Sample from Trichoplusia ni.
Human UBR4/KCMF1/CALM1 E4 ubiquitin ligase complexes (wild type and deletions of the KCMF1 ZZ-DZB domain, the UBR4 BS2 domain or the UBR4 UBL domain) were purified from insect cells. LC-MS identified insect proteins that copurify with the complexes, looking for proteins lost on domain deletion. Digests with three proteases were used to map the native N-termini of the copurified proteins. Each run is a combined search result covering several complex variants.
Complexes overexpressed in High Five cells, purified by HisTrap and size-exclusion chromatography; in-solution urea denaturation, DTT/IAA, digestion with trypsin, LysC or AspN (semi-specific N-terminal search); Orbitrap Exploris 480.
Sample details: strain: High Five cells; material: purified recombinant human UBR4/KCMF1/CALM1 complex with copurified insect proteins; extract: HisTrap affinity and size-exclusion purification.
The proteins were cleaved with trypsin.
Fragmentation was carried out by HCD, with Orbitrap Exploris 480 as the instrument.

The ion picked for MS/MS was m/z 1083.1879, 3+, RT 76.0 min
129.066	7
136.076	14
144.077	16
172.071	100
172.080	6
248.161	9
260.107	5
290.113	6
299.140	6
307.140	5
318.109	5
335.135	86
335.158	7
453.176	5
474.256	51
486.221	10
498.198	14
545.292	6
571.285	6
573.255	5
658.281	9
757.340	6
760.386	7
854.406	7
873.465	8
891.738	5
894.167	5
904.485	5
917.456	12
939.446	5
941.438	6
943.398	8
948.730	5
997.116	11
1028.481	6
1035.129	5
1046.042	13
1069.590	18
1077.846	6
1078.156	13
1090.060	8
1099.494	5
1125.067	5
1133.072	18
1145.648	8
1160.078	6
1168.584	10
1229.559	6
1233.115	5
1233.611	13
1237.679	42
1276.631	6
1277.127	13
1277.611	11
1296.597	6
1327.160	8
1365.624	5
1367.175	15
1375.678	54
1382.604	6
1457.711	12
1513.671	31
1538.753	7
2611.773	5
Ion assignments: y2 (248.161) | y4 (474.256) | y5 (545.292) | y7 (760.386) | y8 (873.465) | y10 (1069.590) | y12 (1237.679) | y17++ (904.485) | y20++ (1046.042) | y22++ (1133.072) | y23++ (1168.584) | y24++ (1233.115) | y25++ (1276.631) | y26++ (1327.160) | y27++ (1375.678) | y27+++ (917.456) | y29++ (1538.753) | b1 (172.071) | b2 (335.135) | b3 (498.198) | y23-NH3++ (1160.078) | y27-NH3++ (1367.175) | b2-NH3 (318.109) | a1 (144.077) | a2 (307.140) | PTSEA internal (486.221) | PTSEAS internal (573.255) | Y immonium (136.076) | y24++ 13C (1233.611) | y25++ 13C (1277.127)
Best candidate: [+43.0058]-QYYPTSEASSPADERVADPAPVINTAPETK [0.90]
Formula: C140H215N37O52; Calculated monoisotopic mass: 3246.5317 Da; Mass error: +3.1 ppm; Share of listed intensity explained: 69%; Backbone bonds with an ion: 17 of 29; Source protein: Uncharacterized protein LOC113496134 (LOC113496134, A0A7E5VRY9); Protein positions: 709-738; Species: Trichoplusia ni